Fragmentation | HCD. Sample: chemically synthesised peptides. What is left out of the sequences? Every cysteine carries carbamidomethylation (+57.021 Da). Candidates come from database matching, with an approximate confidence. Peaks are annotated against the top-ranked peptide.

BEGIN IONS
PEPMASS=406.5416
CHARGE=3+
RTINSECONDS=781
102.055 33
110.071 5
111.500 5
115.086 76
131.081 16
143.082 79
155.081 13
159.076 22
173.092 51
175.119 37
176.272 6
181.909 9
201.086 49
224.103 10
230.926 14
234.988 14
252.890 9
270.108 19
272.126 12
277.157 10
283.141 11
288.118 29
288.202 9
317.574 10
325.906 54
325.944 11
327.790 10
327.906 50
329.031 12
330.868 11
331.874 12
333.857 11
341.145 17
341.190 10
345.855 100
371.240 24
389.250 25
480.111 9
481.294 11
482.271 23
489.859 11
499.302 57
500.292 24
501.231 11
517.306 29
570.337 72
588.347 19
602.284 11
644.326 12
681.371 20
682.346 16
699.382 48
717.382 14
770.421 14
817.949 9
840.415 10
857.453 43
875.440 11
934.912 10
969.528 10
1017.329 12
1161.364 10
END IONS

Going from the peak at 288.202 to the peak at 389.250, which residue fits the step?
The gap equals 101.048 and corresponds to threonine (T), which has a residue mass of 101.048.

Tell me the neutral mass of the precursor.
1216.603 Da, calculated as (m/z − 1.00728) × 3.

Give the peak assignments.
mz,ion
175.12,y1+ +R
288.20,y2+ +I
389.25,y3+ +T
517.31,y4+ +Q
588.35,y5+ +A
717.38,y6+ +E
143.08,b2+ +AA
501.23,b6+
371.24,y3-H2O+
499.30,y4-H2O+
570.34,y5-H2O+
699.38,y6-H2O+
770.42,y7-H2O+
857.45,y8-H2O+
115.09,a2+
131.08,internal-SA-CO
159.08,internal-SA
173.09,internal-AE-CO
201.09,internal-AE
270.11,internal-AES-H2O
288.12,internal-AES
102.06,immonium E

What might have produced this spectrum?
AAAESAEAQTIR
Probability: 0.99